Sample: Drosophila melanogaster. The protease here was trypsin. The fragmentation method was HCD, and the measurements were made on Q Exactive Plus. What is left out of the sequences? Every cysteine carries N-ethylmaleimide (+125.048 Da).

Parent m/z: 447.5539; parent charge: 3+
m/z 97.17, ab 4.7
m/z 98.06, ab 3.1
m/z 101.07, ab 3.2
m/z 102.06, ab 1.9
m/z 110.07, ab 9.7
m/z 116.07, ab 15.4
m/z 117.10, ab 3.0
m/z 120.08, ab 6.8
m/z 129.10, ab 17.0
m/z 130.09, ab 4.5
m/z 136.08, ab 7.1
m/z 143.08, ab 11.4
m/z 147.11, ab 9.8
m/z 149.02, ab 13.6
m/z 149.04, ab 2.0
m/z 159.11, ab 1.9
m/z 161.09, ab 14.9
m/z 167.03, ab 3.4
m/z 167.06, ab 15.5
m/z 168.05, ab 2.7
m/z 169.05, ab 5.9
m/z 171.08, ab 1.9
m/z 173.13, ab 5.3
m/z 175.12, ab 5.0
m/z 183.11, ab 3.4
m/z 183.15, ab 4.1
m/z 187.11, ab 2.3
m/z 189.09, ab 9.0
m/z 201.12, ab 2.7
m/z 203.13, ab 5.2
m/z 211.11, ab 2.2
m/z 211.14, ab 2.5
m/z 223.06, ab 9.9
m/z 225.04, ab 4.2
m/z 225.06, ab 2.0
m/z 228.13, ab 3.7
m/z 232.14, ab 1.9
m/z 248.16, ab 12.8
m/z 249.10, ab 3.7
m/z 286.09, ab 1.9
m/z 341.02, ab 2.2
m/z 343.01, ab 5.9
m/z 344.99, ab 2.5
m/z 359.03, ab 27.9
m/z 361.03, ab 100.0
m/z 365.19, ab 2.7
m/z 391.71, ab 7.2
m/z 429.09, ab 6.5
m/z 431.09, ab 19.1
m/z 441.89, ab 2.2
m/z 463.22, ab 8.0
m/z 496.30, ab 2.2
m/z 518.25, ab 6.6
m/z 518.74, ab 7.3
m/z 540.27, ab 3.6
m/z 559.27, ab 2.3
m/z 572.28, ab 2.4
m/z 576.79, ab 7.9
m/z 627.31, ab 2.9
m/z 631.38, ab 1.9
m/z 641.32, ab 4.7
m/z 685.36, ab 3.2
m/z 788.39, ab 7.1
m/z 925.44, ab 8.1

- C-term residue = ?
  Lysine, symbol K.

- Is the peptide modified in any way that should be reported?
  No modification to report.

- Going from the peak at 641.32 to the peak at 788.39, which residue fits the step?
  The two peaks differ by 147.07; this matches phenylalanine (F), residue mass 147.07.

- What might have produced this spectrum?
  STVQHFTYETK
How sure: 99%

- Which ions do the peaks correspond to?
  Imm-Q = 101.07, Imm-E = 102.06, Imm-H = 110.07, y2-NH3++ = 116.07, Imm-F = 120.08, y1-H2O = 129.10, y1-NH3 = 130.09, Imm-Y = 136.08, y1 = 147.11, a2 = 161.09, b2-H2O = 171.08, b2 = 189.09, y2 = 248.16, internal-VQH = 365.19, y7++ = 463.22, y8-H2O++ = 518.25, y8-NH3++ = 518.74, y4 = 540.27, y9++ = 576.79, y10++ = 627.31, y5 = 641.32, y6 = 788.39, y7 = 925.44

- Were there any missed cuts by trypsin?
  None were missed.

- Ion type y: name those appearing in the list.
  y1, y2, y4, y5, y6, y7, y9 and y10.

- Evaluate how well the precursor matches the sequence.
  With a calculated m/z of 447.5542, the error comes to -0.7 ppm.

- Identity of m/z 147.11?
  You are looking at y1 at m/z 147.11, which corresponds to the last residue (K), charge 1+.